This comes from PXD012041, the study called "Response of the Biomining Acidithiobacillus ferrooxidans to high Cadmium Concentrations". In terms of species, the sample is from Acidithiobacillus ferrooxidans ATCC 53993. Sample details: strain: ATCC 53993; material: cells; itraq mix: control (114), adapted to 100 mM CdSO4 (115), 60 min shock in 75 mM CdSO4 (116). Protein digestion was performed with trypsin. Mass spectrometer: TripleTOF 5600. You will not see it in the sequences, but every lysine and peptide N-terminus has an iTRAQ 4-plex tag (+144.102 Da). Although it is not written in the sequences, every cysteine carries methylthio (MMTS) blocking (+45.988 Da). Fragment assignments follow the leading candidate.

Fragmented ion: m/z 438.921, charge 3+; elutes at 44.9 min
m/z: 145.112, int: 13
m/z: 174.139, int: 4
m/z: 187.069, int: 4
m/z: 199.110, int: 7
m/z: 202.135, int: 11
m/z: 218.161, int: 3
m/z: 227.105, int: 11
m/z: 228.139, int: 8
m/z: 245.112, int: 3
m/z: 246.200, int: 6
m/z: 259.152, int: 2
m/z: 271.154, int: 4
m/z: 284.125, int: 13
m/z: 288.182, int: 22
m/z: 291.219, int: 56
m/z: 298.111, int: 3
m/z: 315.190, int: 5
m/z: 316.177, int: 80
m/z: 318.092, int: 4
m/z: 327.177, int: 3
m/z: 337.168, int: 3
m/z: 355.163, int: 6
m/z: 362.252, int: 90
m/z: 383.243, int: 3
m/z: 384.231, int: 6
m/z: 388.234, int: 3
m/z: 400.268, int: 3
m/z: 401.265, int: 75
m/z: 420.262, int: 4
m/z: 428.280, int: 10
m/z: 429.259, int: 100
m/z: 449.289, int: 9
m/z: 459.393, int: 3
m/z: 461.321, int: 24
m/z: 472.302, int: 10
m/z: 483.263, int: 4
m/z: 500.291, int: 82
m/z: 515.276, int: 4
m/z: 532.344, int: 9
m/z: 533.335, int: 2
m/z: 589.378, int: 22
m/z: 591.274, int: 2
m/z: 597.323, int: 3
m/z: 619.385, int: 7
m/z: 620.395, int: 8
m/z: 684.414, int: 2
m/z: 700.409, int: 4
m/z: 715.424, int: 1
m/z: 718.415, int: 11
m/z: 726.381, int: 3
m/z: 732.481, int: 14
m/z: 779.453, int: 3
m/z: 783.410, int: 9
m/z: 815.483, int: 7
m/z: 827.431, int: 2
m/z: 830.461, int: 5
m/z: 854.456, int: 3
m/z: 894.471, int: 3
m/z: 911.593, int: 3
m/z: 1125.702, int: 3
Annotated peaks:
291.219 y1
362.252 y2
461.321 y3
589.378 y5
718.415 y6
815.483 y7
202.135 b1
316.177 b2
429.259 b3
500.291 b4
726.381 b6
783.410 b7
854.456 b8
700.409 y6-H2O
483.263 b4-NH3
174.139 a1
288.182 a2
401.265 a3
472.302 a4
199.110 int(PE-CO)
227.105 int(PE)
284.125 int(PEG)
355.163 int(APEG)
Ranking:
* GNLAPEGAVAK 0.99
Mods: only the fixed ones; Molecular formula: C52[13C]6H99N15[15N]2O17; Cleavages seen: 10 of 10; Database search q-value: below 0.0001; Protein: Dihydroxy-acid dehydratase (ilvD-1, B7JB12); Measured neutral mass: 1313.741 Da